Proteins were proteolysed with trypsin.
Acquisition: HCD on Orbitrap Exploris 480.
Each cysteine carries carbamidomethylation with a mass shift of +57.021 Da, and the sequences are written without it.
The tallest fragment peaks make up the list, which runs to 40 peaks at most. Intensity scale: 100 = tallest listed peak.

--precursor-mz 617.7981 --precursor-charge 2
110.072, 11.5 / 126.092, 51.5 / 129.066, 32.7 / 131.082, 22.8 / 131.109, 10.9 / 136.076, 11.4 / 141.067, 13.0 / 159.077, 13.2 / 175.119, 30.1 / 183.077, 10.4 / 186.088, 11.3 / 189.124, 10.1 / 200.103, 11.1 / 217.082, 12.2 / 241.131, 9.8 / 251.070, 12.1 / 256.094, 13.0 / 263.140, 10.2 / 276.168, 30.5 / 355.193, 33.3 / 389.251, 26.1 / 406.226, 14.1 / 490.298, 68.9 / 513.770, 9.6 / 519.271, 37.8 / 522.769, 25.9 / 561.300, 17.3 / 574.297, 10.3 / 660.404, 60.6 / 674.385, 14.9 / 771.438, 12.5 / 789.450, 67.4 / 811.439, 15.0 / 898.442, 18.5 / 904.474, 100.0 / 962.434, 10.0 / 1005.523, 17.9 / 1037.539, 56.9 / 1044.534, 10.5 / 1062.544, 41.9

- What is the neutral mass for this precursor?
  Subtract 1.00728 from the m/z and multiply the result by 2: 1233.582 Da.

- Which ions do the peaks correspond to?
  129.066 = b2; 175.119 = y1; 186.088 = b3; 276.168 = y2; 389.251 = y3; 490.298 = y4

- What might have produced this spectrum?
  GAGTDEK[+86.0004]TLTR
Match confidence: confident, 99%
Alternatives: none close

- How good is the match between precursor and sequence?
  Since the calculated m/z is 617.7991, the error works out to -1.7 ppm.

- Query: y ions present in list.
  y1, y2, y3 and y4.

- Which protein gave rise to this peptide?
  Annexin A6 (Anxa6, P14824), residues 614 to 624.